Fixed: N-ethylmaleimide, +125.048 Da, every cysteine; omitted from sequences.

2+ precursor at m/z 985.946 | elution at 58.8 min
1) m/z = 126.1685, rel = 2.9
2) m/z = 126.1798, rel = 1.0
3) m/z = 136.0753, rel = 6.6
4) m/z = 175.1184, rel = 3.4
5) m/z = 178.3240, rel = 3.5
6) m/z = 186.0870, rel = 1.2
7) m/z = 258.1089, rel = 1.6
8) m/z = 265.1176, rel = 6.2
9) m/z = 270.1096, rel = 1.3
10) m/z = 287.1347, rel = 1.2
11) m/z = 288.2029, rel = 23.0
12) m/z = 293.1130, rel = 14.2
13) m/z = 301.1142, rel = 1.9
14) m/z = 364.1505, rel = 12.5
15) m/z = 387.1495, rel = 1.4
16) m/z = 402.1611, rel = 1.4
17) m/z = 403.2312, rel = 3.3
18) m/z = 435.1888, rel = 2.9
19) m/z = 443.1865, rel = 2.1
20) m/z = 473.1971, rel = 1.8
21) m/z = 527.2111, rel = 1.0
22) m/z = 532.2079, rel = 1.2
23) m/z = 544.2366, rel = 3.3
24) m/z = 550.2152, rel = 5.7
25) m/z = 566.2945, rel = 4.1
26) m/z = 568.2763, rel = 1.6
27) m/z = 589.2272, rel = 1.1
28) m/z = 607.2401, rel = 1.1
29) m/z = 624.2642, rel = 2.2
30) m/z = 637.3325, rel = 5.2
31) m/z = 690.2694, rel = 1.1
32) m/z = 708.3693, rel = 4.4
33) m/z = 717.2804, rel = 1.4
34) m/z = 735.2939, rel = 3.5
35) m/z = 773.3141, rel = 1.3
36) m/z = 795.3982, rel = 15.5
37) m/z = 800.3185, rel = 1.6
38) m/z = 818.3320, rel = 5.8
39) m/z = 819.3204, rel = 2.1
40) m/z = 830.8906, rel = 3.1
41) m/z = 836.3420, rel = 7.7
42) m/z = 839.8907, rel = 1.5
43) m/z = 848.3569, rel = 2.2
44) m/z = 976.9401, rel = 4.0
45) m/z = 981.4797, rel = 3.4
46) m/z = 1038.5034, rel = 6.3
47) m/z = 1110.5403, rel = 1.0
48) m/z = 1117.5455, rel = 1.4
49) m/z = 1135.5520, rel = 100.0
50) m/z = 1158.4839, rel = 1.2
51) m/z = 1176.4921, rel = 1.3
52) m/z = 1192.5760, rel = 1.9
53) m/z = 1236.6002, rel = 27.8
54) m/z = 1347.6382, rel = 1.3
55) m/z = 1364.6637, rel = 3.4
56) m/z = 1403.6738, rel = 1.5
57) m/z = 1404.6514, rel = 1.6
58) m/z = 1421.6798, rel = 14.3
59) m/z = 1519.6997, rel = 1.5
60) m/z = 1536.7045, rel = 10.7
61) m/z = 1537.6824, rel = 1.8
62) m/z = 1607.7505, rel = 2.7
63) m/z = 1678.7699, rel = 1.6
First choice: YEAADGQTPGWSAAYDIR 0.99
Molecular formula: C87H123N23O30; Theoretical neutral mass: 1969.8806 Da; Bond coverage: 16 of 17; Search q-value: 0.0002
Assignments:
175.1184: y1
288.2029: y2
403.2312: y3
566.2945: y4
637.3325: y5
708.3693: y6
795.3982: y7
981.4797: y8
1038.5034: y9
1135.5520: y10
568.2763: y10(2+)
1236.6002: y11
1364.6637: y12
1421.6798: y13
1536.7045: y14
1607.7505: y15
1678.7699: y16
839.8907: y16(2+)
293.1130: b2
364.1505: b3
435.1888: b4
550.2152: b5
607.2401: b6
735.2939: b7
836.3420: b8
1176.4921: b11
1117.5455: y10-H2O
1347.6382: y12-NH3
1403.6738: y13-H2O
1404.6514: y13-NH3
1519.6997: y14-NH3
830.8906: y16-H2O(2+)
532.2079: b5-H2O
589.2272: b6-H2O
717.2804: b7-H2O
818.3320: b8-H2O
819.3204: b8-NH3
1158.4839: b11-H2O
265.1176: a2
976.9401: precursor-H2O(2+)
186.0870: GQ internal
258.1089: AAD internal
287.1347: GQT internal
301.1142: DGQ internal
387.1495: EAAD internal
402.1611: DGQT internal
136.0753: immonium Y

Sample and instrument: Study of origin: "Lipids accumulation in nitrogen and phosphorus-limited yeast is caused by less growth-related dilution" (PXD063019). Species listed for the study: Yarrowia lipolytica and Rhodotorula toruloides. Sample conditions: strain: IFO0880; material: cells; method: label-free data-dependent acquisition, Orbitrap Fusion Lumos. Proteins were proteolysed with trypsin. Spectra were acquired by HCD fragmentation.